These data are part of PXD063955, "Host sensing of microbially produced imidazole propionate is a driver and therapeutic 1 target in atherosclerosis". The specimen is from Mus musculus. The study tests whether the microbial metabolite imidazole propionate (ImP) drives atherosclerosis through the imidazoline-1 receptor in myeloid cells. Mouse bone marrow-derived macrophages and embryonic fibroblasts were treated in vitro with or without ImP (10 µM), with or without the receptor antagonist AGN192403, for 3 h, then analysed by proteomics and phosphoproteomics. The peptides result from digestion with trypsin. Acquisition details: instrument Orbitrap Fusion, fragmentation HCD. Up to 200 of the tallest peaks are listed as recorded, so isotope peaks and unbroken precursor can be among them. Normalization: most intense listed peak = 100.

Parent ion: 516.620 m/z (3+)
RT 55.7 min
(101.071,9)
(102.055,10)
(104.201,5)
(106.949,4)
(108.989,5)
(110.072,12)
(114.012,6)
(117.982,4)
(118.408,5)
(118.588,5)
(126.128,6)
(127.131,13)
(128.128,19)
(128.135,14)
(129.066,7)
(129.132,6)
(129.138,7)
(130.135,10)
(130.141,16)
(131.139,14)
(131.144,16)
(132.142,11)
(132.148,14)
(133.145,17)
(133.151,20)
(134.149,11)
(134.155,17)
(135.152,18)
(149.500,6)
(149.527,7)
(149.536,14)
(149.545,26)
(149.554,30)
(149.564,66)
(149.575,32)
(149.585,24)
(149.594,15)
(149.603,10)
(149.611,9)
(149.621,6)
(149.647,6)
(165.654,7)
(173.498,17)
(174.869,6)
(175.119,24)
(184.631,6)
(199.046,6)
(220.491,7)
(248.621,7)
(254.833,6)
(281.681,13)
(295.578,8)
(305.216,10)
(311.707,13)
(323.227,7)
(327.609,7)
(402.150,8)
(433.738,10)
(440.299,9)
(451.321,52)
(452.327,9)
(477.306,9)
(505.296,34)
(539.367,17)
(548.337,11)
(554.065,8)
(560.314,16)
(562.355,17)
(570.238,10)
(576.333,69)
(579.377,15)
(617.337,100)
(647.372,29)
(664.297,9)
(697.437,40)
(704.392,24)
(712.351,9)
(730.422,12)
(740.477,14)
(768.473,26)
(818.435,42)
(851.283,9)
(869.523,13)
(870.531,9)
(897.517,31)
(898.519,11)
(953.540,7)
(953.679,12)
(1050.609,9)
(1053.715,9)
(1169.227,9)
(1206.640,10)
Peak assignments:
| m/z | ion |
|---|---|
| 175.119 | y1 +R |
| 560.314 | y5 |
| 617.337 | y6 +G |
| 730.422 | y7 +I |
| 505.296 | b2 +(tmtpro)-EA |
| 576.333 | b3 +A |
| 647.372 | b4 +A |
| 704.392 | b5 +G |
| 818.435 | b6 +N |
| 477.306 | a2 |
| 548.337 | a3 |
| 101.071 | Imm-Q |
| 102.055 | Imm-E |
| 305.216 | cleaved tag |
| 126.128 | tag reporter |
| 127.131 | tag reporter |
| 128.128 | tag reporter |
| 128.135 | tag reporter |
| 129.132 | tag reporter |
| 129.138 | tag reporter |
| 130.135 | tag reporter |
| 130.141 | tag reporter |
| 131.139 | tag reporter |
| 131.144 | tag reporter |
| 132.142 | tag reporter |
| 132.148 | tag reporter |
| 133.145 | tag reporter |
| 133.151 | tag reporter |
| 134.149 | tag reporter |
| 134.155 | tag reporter |
| 135.152 | tag reporter |
First choice: (tmtpro)-EAAAGNIGGQTVR (99%)
Modifications: a TMTpro tag on the N-terminus
Explained intensity: 44%
Protein: Multifunctional protein CAD (Cad, B2RQC6)
Measured neutral mass: 1546.838 Da
Order not shown by the fragments: E1-A2, G9-V12